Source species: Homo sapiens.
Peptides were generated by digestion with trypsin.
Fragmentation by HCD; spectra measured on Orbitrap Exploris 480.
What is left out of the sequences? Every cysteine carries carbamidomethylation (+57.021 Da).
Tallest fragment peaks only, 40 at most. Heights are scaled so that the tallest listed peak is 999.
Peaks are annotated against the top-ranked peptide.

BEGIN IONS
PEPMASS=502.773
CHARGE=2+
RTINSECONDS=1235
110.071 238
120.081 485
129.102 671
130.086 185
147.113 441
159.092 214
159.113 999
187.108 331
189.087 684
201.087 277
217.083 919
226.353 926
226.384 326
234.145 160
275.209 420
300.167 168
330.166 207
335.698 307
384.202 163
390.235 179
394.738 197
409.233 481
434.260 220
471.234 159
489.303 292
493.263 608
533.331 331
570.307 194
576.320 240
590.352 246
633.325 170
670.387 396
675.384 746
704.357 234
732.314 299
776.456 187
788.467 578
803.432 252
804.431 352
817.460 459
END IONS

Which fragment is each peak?
147.113 is y(1) +K; 275.209 is y(2) +K; 390.235 is y(3) +D; 489.303 is y(4) +V; 675.384 is y(5) +W; 788.467 is y(6) +L; 394.738 is y(6)²⁺; 217.083 is b(2) +SE; 330.166 is b(3) +L; 129.102 is y(1)-H2O; 130.086 is y(1)-NH3; 189.087 is a(2); 159.092 is W immonium

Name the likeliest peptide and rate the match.
SELWVDKK
Reliability: almost certain, 99%

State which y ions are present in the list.
y1, y2, y3, y4, y5 and y6.

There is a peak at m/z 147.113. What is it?
That peak, m/z 147.113, is y(1): the last residue (K), charge 1+.